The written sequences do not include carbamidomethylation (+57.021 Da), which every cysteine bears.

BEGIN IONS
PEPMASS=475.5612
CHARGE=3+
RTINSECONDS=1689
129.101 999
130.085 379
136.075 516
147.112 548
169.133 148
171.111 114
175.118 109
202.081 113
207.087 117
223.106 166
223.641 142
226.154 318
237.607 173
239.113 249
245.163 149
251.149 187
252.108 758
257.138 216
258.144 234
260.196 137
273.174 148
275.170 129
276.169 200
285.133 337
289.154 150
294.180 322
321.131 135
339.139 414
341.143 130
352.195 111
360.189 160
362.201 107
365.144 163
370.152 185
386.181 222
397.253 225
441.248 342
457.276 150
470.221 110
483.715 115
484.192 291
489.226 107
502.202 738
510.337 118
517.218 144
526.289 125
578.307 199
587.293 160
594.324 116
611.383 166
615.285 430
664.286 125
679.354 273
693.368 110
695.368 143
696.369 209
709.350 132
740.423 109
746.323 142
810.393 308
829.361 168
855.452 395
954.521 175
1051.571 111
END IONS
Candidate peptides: {"HNSYIMTHFFK": "very strong"}
Mods: none | Formula: C67H93N17O16S | Error: -6.3 ppm | Matched intensity: 62% | From protein: HAD-superfamily hydrolase, subfamily IA, variant 3 (Fjoh_1356, A5FK74) | Protein's organism: Flavobacterium johnsoniae | Precursor neutral mass: 1423.662 Da
Ion assignments: y1-H2O at 129.101 | y1-NH3 at 130.085 | imm. Y at 136.075 | y1 at 147.112 | internal NS at 202.081 | internal TH at 239.113 | b2 at 252.108 | internal HF-CO at 257.138 | y2-H2O at 276.169 | internal HF at 285.133 | y2 at 294.180 | b3-H2O at 321.131 | b3 at 339.139 | internal NSY at 365.144 | internal MTH at 370.152 | internal THF at 386.181 | y3 at 441.248 | b8-H2O(2+) at 483.715 | b4-H2O at 484.192 | b4 at 502.202 | internal MTHF at 517.218 | y4 at 578.307 | y9(2+) at 587.293 | b5 at 615.285 | y5 at 679.354 | b6 at 746.323 | y6 at 810.393 | b7-H2O at 829.361

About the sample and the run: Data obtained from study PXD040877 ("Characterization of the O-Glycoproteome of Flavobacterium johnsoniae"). Sample: Flavobacterium johnsoniae UW101. Recorded for this sample: strain: UW101; material: soluble fraction; extract: SDS-PAGE gel bands, trypsin digest. Proteins were proteolysed with trypsin. Instrument: Orbitrap Fusion Lumos.